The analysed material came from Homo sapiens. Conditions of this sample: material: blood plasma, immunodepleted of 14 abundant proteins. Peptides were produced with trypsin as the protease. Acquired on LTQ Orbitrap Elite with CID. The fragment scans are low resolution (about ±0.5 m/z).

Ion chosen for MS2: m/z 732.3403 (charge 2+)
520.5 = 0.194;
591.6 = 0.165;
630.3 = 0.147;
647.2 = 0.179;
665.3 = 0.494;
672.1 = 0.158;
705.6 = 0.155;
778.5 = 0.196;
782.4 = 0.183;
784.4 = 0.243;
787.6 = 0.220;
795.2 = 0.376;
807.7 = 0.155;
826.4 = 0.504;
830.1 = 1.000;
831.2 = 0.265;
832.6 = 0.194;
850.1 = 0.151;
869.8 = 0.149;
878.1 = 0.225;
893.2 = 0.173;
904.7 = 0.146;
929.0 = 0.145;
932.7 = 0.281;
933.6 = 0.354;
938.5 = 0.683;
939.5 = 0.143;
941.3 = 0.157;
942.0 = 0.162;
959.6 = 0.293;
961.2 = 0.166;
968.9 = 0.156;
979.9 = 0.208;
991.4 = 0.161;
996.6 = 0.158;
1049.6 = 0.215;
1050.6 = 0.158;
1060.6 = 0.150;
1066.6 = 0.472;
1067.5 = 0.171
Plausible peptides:
1. GNLLQC[+57.0215]IC[+57.0215]TGN[+0.9840]GR (90%)
Theoretical neutral mass: 1462.6657 Da
Precursor error: +0.2 ppm
Matched intensity: 30%
Backbone bonds with an ion: 6 of 12
Protein: Fibronectin (FN1, P02751)
Protein positions: 253-265
Peaks accounted for:
520.5 = 0.194 [none];
591.6 = 0.165 [none];
630.3 = 0.147 [none];
647.2 = 0.179 [none];
665.3 = 0.494 [y6];
672.1 = 0.158 [none];
705.6 = 0.155 [none];
778.5 = 0.196 [y7];
782.4 = 0.183 [none];
784.4 = 0.243 [none];
787.6 = 0.220 [none];
795.2 = 0.376 [none];
807.7 = 0.155 [none];
826.4 = 0.504 [none];
830.1 = 1.000 [none];
831.2 = 0.265 [none];
832.6 = 0.194 [none];
850.1 = 0.151 [none];
869.8 = 0.149 [none];
878.1 = 0.225 [none];
893.2 = 0.173 [none];
904.7 = 0.146 [none];
929.0 = 0.145 [none];
932.7 = 0.281 [none];
933.6 = 0.354 [none];
938.5 = 0.683 [y8];
939.5 = 0.143 [y8 isotope];
941.3 = 0.157 [none];
942.0 = 0.162 [none];
959.6 = 0.293 [b8];
961.2 = 0.166 [none];
968.9 = 0.156 [none];
979.9 = 0.208 [none];
991.4 = 0.161 [none];
996.6 = 0.158 [none];
1049.6 = 0.215 [y9-NH3];
1050.6 = 0.158 [y9-NH3 isotope];
1060.6 = 0.150 [b9];
1066.6 = 0.472 [y9];
1067.5 = 0.171 [y9 isotope]